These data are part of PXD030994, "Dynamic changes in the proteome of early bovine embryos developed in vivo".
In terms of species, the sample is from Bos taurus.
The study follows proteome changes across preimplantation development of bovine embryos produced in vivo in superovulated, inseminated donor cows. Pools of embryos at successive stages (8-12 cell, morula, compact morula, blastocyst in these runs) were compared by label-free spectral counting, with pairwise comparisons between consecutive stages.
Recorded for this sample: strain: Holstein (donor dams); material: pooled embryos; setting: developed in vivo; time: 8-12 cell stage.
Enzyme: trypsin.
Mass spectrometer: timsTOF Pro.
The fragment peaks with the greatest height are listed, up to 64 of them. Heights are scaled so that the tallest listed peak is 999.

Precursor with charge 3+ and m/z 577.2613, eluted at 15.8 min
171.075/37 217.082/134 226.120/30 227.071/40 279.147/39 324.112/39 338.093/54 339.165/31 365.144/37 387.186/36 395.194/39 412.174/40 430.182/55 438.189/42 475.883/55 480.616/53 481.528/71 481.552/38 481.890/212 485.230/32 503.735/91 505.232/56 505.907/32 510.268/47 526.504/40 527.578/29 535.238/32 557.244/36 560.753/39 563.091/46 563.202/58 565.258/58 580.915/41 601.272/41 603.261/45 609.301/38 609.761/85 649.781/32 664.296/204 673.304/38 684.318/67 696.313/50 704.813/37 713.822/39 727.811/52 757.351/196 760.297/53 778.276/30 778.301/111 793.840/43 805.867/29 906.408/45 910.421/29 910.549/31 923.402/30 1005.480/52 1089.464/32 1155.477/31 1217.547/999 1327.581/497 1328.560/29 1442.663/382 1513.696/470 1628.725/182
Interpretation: TDAPQPDVKEDEEEK [99%]
Modifications: none
Chemical formula: C71H112N18O32
Calculated mass: 1728.7690 Da
Precursor error: -4.0 ppm
Share of listed intensity explained: 63%
Cleavages seen: 10 of 14
Species: Bos taurus
Measured neutral mass: 1728.762 Da
Residues the ladder does not order: E10-E13, E14-K15
Interpreted peaks:
m/z 217.082: b2
m/z 387.186: y3-H2O
m/z 560.753: y9^2
m/z 664.296: y11-H2O^2
m/z 673.304: y11^2
m/z 684.318: int. PDVKED
m/z 727.811: b13^2
m/z 757.351: y13^2
m/z 760.297: y6-H2O
m/z 778.301: y6
m/z 805.867: y14-H2O^2
m/z 906.408: y7
m/z 1005.480: y8
m/z 1217.547: y10
m/z 1327.581: y11-H2O
m/z 1442.663: y12
m/z 1513.696: y13
m/z 1628.725: y14